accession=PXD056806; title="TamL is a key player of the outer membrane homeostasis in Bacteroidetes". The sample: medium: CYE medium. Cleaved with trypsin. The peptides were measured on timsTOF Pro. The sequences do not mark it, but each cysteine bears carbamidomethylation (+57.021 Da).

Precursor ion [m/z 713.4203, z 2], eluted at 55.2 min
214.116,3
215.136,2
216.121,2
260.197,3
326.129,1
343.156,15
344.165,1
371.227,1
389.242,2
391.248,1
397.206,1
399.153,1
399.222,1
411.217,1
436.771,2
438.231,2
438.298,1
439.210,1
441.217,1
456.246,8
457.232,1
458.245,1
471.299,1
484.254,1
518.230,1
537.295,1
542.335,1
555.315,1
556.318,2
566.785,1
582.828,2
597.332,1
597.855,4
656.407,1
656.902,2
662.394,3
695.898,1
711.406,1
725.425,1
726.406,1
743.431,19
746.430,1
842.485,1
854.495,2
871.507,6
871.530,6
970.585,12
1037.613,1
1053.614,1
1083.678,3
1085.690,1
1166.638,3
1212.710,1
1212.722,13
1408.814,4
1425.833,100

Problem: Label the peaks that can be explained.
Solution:
260.20 → y(2) +LK
389.24 → y(3) +E
743.43 → y(7)
871.53 → y(8) +K
970.59 → y(9) +V
1083.68 → y(10) +L
542.34 → y(10)++
1212.72 → y(11) +E
656.41 → y(12)++ +V
214.12 → b(2) +NV
343.16 → b(3) +E
456.25 → b(4) +L
555.32 → b(5) +V
1037.61 → b(10)
1166.64 → b(11) +E
371.23 → y(3)-H2O
725.43 → y(7)-H2O
726.41 → y(7)-NH3
854.50 → y(8)-NH3
597.86 → y(11)-H2O++
326.13 → b(3)-NH3
438.23 → b(4)-H2O
537.30 → b(5)-H2O
1425.83 → precursor

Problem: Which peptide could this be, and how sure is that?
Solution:
* NVELVKPSGLELK, 99%